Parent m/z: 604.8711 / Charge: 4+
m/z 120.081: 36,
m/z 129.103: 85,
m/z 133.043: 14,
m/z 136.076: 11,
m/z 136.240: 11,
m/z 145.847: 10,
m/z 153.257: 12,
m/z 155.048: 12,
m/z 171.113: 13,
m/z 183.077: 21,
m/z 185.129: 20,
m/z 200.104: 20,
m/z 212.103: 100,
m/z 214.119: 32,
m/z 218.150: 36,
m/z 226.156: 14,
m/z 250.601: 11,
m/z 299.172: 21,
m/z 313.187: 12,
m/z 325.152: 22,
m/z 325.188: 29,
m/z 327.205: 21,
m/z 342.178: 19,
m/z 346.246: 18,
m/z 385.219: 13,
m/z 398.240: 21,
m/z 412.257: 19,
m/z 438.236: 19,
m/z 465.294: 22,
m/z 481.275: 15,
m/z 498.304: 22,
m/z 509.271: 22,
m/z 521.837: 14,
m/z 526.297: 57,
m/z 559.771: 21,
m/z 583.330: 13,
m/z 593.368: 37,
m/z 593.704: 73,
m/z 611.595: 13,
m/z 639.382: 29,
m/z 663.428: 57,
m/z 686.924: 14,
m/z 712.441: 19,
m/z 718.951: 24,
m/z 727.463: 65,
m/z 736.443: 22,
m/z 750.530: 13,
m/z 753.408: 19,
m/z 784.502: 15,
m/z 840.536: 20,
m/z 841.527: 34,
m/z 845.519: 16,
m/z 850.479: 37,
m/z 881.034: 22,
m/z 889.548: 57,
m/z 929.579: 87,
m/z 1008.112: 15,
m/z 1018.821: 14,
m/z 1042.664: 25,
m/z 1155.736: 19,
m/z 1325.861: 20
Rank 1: IAQGGVLPNIQAVLLPKKTEKKA
Match probability: 99%
Modified residues: none | Molecular formula: C110H194N30O30 | Explained intensity: 68% | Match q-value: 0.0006 | Protein match: Histone H2A (LOC113507348, A0A7E5WZY0) | Location: 102-124 | Neutral mass: 2415.455 Da | Termini: one end was not made by the enzyme
Peak labels:
mz,ion
171.113,int AV
185.129,b2
200.104,int AQ
212.103,int PN
214.119,int GGV
218.150,y2
226.156,int PK
299.172,int QAV
313.187,b3
325.188,int LPN
327.205,int GGVL
342.178,int QGGV
346.246,y3
412.257,int IQAV
465.294,y8++
498.304,a6
509.271,b6-NH3
521.837,y9++
526.297,b6
593.368,y16+++
593.704,y16+++ isotope
639.382,b7
663.428,y12++
712.441,int PKKTEK
718.951,y13-NH3++
727.463,y13++
736.443,b8
850.479,b9
881.034,y16-NH3++
889.548,y16++
929.579,y8
1042.664,y9
1155.736,y10
1325.861,y12

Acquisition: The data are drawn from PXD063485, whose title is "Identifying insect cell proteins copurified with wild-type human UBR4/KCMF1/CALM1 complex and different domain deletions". The sample was prepared from Trichoplusia ni. Conditions of this sample: strain: High Five cells; material: purified recombinant human UBR4/KCMF1/CALM1 complex with copurified insect proteins; extract: HisTrap affinity and size-exclusion purification. Enzyme: Asp-N. The measurements used Orbitrap Exploris 480 as the mass spectrometer and HCD for fragmentation.